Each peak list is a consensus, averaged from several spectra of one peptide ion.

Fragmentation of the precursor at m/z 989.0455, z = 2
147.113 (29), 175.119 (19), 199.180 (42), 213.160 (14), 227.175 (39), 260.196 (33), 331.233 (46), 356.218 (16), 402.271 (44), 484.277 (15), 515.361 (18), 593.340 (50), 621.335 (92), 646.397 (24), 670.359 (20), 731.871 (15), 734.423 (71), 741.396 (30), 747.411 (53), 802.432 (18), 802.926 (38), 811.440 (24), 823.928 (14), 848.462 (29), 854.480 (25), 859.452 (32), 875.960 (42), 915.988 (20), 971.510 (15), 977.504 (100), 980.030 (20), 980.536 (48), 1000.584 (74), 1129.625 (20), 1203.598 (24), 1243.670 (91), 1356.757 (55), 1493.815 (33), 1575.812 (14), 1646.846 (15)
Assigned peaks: y1 +K = 147.113; y2 +L = 260.196; y3 +A = 331.233; y4 +A = 402.271; y6 +ML = 646.397; y9 +PEK = 1000.584; y10 +E = 1129.625; y11 +N = 1243.670; y12 +I = 1356.757; y13 +H = 1493.815; y13(2+) = 747.411; y14(2+) +Q = 811.440; y15(2+) +E = 875.960; b2 +II = 227.175; b3 +E = 356.218; b4 +Q = 484.277; b5 +H = 621.335; b6 +I = 734.423; b7 +N = 848.462; b8 +E = 977.504; b10 +PE = 1203.598; b12(2+) +KM = 731.871; b13 +L = 1575.812; b14 +A = 1646.846; b14(2+) = 823.928; b15(2+) +A = 859.452; b16(2+) +L = 915.988; y14-18(2+) = 802.432; y14-17(2+) = 802.926; a2 = 199.180; a5 = 593.340; precursor-18(2+) = 980.030; precursor-17(2+) = 980.536; internal-PEKMLA = 670.359
Proposed peptide: IIEQHINEPEKMLAALK
How sure: 0.99
Matched intensity: 91%; Bond coverage: 14 of 16; Species: Escherichia coli; Order not shown by the fragments: P9-E10

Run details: The biological material was derived from Escherichia coli. Fragmentation method: HCD.